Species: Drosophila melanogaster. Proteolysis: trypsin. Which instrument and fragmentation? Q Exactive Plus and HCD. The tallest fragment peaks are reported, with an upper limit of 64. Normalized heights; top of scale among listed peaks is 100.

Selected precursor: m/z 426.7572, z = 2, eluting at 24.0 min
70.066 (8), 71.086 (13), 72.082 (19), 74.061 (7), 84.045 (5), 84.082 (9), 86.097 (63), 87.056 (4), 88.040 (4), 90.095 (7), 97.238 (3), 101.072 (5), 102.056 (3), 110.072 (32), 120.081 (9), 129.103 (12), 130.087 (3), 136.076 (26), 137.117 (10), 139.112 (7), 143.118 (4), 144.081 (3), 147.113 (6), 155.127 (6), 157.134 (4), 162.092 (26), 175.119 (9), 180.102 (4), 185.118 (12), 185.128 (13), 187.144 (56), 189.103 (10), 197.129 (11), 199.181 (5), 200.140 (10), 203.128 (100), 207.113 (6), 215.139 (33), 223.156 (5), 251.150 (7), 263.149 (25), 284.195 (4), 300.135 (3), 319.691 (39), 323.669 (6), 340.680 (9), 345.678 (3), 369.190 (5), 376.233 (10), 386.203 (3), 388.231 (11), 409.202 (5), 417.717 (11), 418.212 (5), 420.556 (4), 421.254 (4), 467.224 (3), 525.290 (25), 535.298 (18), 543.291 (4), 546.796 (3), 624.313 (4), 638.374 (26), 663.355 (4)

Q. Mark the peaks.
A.
  72.082 immonium V
  74.061 a1
  86.097 immonium L/I
  87.056 immonium N
  110.072 immonium H
  175.119 y1
  187.144 a2
  197.129 b2-H2O
  215.139 b2
  223.156 int. LH-CO
  251.150 int. LH
  263.149 y4++
  319.691 y5++
  376.233 y6++
  388.231 y3
  525.290 y4
  638.374 y5

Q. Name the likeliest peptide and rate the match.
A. TLLHNVR
Confidence: very high, 98%

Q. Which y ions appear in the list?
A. y1, y3, y4, y5 and y6.

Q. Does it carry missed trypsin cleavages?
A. Missed sites: 0.